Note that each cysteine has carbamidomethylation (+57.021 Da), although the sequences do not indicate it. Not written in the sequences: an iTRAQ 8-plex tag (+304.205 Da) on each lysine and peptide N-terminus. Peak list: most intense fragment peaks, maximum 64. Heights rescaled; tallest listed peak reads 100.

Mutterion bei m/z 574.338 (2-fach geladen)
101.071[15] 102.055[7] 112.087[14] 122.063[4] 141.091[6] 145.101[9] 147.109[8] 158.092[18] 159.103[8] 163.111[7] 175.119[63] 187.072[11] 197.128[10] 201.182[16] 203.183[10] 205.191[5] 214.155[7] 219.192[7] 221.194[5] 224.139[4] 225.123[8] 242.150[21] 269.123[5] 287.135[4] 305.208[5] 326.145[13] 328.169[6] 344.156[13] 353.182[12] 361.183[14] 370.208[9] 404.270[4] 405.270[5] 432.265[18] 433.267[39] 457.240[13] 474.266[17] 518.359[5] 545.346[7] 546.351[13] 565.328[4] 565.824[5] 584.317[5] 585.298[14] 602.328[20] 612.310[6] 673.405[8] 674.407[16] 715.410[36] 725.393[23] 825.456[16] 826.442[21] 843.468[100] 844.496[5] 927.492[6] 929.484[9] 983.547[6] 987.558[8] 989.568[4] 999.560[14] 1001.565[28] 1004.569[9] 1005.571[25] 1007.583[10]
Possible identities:
* QLQLGER (confidence 95%)
PTMs: only the fixed ones
Elemental formula: C42[13C]7H86N15[15N]O15
Protein: Plectin (PLEC, A0A452FMX3)
Residues: 2602-2608
Protein's organism: Capra hircus
Neutral mass: 1146.661 Da
Order not shown by the fragments: G5-E6
Annotated peaks: 175.119 (y_1+), 361.183 (y_3+), 474.266 (y_4+), 602.328 (y_5+), 715.410 (y_6+), 433.267 (b_1+), 546.351 (b_2+), 674.407 (b_3+), 158.092 (y_1-NH3+), 287.135 (y_2-NH3+), 344.156 (y_3-NH3+), 457.240 (y_4-NH3+), 584.317 (y_5-H2O+), 585.298 (y_5-NH3+), 405.270 (a_1+), 518.359 (a_2+), 565.328 (p-H2O++), 565.824 (p-NH3++), 101.071 (immonium Q), 102.055 (immonium E), 112.087 (immonium R-NH3)

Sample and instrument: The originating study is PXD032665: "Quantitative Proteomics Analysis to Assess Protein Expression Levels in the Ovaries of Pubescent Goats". organism=Capra hircus. The sample: strain: Anhui white goat; material: ovary; itraq mix: prepubertal and pubertal ovaries. Digestion of the proteins employed trypsin. Tandem mass spectra were obtained on Q Exactive HF.